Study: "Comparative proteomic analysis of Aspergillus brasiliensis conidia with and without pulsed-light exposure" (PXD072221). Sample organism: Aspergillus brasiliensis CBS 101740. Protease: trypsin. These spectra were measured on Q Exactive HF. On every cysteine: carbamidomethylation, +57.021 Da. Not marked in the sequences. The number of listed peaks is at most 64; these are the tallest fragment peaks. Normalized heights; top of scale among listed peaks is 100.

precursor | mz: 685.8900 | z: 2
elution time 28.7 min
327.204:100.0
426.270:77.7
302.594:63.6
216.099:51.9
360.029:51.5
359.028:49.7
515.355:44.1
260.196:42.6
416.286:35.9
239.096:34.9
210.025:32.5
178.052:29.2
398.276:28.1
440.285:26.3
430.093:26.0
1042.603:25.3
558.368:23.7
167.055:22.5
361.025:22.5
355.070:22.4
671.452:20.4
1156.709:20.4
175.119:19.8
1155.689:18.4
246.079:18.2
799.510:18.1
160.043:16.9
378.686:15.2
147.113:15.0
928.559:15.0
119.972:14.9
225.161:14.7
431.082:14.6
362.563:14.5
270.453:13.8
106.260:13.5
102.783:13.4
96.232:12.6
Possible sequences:
- SQINEQLAAIKR [99%]
Modified residues: none; Calculated mass: 1369.7678 Da; Precursor error: -1.7 ppm; Intensity explained: 18%; Protein: Eukaryotic translation initiation factor 3 subunit L (ASPBRDRAFT_65600, A0A1L9UJP0); Residues: 164-175; Species: Aspergillus brasiliensis; Observed mass: 1369.765 Da; Order not fixed by the main ion series: S1-Q2, A8-K11
Labelled peaks:
ion	m/z
y1	175.119
b2	216.099
y5	558.368
y6	671.452
y7	799.510
y8	928.559
y9	1042.603
y10	1155.689